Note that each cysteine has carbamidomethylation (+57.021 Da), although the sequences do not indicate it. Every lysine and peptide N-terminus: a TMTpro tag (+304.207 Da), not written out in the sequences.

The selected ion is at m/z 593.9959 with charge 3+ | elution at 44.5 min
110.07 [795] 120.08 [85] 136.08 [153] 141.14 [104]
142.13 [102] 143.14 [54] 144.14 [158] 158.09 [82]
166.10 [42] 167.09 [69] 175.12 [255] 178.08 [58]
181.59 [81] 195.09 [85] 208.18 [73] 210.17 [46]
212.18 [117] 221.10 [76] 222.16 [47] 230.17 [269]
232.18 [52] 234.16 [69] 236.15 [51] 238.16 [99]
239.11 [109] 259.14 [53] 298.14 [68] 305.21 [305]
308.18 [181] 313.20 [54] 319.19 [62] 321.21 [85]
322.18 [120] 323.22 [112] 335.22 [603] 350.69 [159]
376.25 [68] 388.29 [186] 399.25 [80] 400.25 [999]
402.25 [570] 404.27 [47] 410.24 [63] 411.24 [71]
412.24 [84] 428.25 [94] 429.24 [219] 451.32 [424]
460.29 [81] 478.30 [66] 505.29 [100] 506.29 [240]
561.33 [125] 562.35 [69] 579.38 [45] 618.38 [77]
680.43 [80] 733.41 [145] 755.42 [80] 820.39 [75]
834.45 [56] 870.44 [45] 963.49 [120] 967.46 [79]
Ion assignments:
mz,ion
451.32,y1 +K
579.38,y2 +Q
680.43,y3 +T
376.25,b1 +A
505.29,b2 +E
618.38,b3 +L
733.41,b4 +D
834.45,b5 +T
963.49,b6 +E
562.35,y2-NH3
110.07,H immonium
305.21,whole tag
Suggested sequence: AELDTEHTQK [very strong, 99%]
Modified residues: only the fixed ones
Theoretical neutral mass: 1778.9660 Da
Error: -0.1 ppm
Bond coverage: 9 of 9
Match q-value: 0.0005
Organism: Mus musculus
Order not shown by the fragments: none

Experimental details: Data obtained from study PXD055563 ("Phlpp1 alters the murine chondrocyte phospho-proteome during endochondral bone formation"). The specimen is from Mus musculus. Recorded for this sample: material: chondrocytes; extract: total protein (unenriched); fraction: 06. enzyme=trypsin. The instrument was Orbitrap Fusion Lumos.